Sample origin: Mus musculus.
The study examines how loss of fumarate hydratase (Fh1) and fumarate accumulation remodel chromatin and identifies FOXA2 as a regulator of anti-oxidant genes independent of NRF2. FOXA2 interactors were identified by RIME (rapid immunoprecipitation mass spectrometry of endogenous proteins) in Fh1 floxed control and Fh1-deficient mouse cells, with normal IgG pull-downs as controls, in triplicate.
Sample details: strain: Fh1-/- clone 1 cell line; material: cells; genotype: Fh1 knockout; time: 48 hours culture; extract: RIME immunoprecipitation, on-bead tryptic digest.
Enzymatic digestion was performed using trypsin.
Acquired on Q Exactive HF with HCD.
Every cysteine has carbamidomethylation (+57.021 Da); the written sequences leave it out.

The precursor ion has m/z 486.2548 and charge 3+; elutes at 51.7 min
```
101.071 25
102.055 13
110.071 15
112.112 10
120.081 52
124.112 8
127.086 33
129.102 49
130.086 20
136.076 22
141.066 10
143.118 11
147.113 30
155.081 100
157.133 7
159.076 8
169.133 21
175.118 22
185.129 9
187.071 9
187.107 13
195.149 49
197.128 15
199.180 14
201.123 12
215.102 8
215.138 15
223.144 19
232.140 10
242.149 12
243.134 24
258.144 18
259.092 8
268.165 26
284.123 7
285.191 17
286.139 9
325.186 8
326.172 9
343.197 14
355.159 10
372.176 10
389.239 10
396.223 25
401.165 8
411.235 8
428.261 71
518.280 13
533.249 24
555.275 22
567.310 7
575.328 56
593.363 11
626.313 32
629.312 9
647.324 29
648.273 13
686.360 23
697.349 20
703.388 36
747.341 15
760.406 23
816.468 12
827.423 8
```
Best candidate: KVDPDAALEELEK
Match confidence: very strong
Modifications: none
Calculated monoisotopic mass: 1455.7457 Da
Error: -2.1 ppm
Cleavages seen: 8 of 12
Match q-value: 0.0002
Protein: U3 small nucleolar RNA-associated protein 14 homolog A (Utp14a, Q640M1)
Protein's organism: Mus musculus
Neutral mass: 1455.743 Da
Residues whose order the peaks leave open: K1-D3, P4-D5, L11-E12
Explained peaks:
  129.10 y1-18
  626.31 b6
  147.11 y1
  647.32 y5
  760.41 y6
  555.28 b5
  697.35 b7
  130.09 y1-17
  258.14 y2-18
  343.20 b3
  102.06 immonium E
  518.28 y4
  355.16 internal-PDAA
  389.24 y3
  372.18 internal-LEE
  326.17 b3-17
  629.31 y5-18
  325.19 b3-18
  284.12 internal-PDA